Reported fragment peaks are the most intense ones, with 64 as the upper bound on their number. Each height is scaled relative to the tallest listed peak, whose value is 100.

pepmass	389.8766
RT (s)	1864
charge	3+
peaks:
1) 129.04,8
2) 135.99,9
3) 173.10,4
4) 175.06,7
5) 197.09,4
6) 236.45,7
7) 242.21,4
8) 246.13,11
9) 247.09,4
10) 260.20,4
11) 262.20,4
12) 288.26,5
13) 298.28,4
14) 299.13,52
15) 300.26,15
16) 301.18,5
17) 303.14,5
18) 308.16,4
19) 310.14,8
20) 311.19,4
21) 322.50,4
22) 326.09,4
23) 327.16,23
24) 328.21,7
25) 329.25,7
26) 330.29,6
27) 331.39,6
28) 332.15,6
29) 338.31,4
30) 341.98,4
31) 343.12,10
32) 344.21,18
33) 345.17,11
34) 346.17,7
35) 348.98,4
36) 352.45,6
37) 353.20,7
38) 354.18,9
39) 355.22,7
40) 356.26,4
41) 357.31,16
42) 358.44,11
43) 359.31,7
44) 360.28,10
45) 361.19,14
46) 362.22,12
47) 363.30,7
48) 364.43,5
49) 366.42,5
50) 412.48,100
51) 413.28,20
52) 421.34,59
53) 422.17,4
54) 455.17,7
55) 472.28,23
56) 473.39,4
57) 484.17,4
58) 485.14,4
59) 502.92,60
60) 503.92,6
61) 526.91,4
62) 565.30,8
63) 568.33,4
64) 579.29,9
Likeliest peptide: YYQLKPEAR 0.99
Theoretical neutral mass: 1166.6084 Da; Mass error: -0.4 ppm; Explained intensity: 52%; Backbone bonds with an ion: 7 of 8; Protein match: L-2-hydroxyglutarate dehydrogenase, mitochondrial (TCDM_03536, V5DK53); Measured neutral mass: 1166.608 Da; Order not fixed by the main ion series: P6-E7
Matched peaks:
175.06,y1
246.13,y2
472.28,y4
357.31,y6(2+)
421.34,y7(2+)
502.92,y8(2+)
327.16,b2
455.17,b3
568.33,b4
412.48,y7-H2O(2+)
299.13,a2
135.99,immonium Y
473.39,y4 iso1

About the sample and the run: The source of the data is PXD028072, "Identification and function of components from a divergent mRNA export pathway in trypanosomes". This one is from Trypanosoma cruzi Dm28c. Conditions of this sample: strain: Dm28c; genotype: wild type. Digestion of the proteins employed trypsin. Spectra from LTQ Orbitrap XL ETD. Expect fragment mass errors of up to 0.5 m/z.